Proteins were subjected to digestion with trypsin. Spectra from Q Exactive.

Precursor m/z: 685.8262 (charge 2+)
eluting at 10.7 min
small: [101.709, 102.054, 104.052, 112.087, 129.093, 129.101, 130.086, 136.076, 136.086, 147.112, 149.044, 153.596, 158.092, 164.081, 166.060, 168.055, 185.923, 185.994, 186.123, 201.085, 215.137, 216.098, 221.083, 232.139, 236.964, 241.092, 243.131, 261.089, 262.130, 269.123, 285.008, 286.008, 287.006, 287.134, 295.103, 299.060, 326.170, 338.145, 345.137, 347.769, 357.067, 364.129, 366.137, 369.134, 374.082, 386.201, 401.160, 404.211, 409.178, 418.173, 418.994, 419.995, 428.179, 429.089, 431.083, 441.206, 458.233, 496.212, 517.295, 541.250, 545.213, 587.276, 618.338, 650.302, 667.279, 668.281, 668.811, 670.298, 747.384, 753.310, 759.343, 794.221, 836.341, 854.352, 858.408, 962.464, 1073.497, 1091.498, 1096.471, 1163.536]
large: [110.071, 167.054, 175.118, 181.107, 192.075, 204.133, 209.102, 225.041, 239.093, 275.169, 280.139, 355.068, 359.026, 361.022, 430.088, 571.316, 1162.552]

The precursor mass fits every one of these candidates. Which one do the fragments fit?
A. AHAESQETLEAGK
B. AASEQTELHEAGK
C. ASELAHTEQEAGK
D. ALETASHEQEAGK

Candidate A: AHAESQETLEAGK. Looking at matched b and y ions, we get 17 for A, 6 for B, 6 for C and 6 for D.

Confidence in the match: secure, 99%
Fragment annotation:
y1 147.11
y2 204.13
y3 275.17
y4 404.21
y5 517.30
y6 618.34
y7 747.38
y9 962.46
y10 1091.50
y11 1162.55
y12^2 650.30
b2 209.10
b3 280.14
b4 409.18
b5 496.21
b7 753.31
b8 854.35
b10 1096.47
y1-H2O 129.10
y1-NH3 130.09
y2-H2O 186.12
y4-H2O 386.20
y8-NH3 858.41
y10-H2O 1073.50
b3-H2O 262.13
b8-H2O 836.34
a2 181.11
int HAE 338.15
int ESQ 345.14
immonium E 102.05
immonium H 110.07